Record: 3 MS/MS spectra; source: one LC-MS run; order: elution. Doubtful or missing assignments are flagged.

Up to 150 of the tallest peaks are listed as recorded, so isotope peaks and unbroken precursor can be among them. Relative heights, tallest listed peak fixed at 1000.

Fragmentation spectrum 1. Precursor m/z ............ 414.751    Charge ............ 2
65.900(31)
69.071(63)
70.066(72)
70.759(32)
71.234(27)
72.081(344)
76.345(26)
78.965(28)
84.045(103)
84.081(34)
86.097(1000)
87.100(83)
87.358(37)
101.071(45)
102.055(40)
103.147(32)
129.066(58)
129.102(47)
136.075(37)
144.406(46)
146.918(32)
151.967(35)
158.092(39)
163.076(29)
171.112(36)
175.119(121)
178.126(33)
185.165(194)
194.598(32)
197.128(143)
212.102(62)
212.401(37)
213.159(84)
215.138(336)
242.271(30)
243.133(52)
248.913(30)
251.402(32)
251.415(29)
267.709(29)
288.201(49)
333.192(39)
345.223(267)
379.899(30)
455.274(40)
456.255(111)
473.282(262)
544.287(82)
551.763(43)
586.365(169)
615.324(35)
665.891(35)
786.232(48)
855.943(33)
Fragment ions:
m/z 175.119: y1 +R
m/z 288.201: y2 +L
m/z 345.223: y3 +G
m/z 473.282: y4 +Q
m/z 586.365: y5 +I
m/z 243.133: b2 +EI
m/z 158.092: y1-17
m/z 455.274: y4-18
m/z 456.255: y4-17
m/z 102.055: a1
m/z 215.138: a2
m/z 171.112: GL internal
m/z 84.045: imm(E-18)
m/z 86.097: imm(L/I)
m/z 101.071: imm(Q)
m/z 87.100: imm(L/I) isotope
Sequences that fit:
#1 EIIQGLR (fairly confident, 90%)

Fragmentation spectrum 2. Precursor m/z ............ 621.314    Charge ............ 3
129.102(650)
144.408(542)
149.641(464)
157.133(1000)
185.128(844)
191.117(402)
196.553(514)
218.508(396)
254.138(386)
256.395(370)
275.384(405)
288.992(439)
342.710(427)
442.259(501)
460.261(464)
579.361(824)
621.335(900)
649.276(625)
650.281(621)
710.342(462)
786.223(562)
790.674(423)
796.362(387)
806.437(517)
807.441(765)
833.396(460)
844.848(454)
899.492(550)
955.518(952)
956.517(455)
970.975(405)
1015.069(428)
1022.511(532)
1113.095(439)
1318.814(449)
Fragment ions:
m/z 460.261: y3 +RER
m/z 833.396: y6 +NQM
m/z 254.138: b4^2+
m/z 442.259: y3-18
Sequences that fit:
#1 LHQQQKHENQMRER (doubtful, 20%)
#2 EEEVRTQESSSSLPRK (doubtful, 10%)
#3 none of these (leaning, 70%)
Another sequence also explains some of the peaks.

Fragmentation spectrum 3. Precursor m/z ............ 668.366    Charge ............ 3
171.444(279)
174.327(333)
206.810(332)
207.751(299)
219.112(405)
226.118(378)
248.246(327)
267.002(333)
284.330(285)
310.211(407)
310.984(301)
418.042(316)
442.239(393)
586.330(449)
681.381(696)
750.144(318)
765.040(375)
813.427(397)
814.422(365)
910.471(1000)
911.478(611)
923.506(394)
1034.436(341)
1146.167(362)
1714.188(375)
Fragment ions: none made
Sequences that fit: none found

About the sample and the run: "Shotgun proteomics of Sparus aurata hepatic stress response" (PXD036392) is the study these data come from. Sample organism: Sparus aurata. Label-free shotgun proteomics of gilthead seabream liver to characterise the hepatic stress response. Three separate trials (overcrowding, repeated net handling with air exposure, and hypoxia) each compared a control group with a challenged group in triplicate tanks, with two fish sampled per tank. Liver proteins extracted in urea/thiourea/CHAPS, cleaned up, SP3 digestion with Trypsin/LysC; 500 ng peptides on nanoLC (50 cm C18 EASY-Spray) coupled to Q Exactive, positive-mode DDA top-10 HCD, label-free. Protease: trypsin. The experiment used Q Exactive as its mass spectrometer.